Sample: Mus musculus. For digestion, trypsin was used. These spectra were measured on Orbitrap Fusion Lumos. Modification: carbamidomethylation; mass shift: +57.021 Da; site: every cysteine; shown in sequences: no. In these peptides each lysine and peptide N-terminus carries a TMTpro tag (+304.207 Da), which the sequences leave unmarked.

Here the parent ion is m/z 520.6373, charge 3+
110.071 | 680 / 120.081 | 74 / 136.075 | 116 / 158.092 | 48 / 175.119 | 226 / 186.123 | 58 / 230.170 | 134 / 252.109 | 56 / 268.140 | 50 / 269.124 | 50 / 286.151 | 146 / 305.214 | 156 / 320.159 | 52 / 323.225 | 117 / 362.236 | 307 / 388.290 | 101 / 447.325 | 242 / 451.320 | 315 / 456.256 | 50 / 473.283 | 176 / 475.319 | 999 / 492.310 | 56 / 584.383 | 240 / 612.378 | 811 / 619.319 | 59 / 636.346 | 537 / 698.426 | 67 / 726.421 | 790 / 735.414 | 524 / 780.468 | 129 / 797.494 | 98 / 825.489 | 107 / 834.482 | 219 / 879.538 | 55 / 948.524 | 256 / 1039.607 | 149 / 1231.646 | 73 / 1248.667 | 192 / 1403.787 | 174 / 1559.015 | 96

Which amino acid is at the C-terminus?
R, arginine.

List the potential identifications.
GLHNVVYGIQR (confidence 99%)

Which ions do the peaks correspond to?
m/z 110.071: immonium H
m/z 136.075: immonium Y
m/z 158.092: y1-NH3
m/z 175.119: y1
m/z 252.109: internal HN
m/z 286.151: y2-NH3
m/z 305.214: whole tag
m/z 320.159: internal VYG
m/z 362.236: b1
m/z 447.325: a2
m/z 456.256: y4-NH3
m/z 473.283: y4
m/z 475.319: b2
m/z 584.383: a3
m/z 612.378: b3
m/z 619.319: y5-NH3
m/z 636.346: y5
m/z 698.426: a4
m/z 726.421: b4
m/z 735.414: y6
m/z 797.494: a5
m/z 825.489: b5
m/z 834.482: y7
m/z 948.524: y8

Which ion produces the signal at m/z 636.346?
m/z 636.346 represents y5, namely the last 5 residues (YGIQR), charge 1+.

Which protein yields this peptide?
CCR4-NOT transcription complex subunit 1 (Cnot1, Q6ZQ08), residues 373 to 383.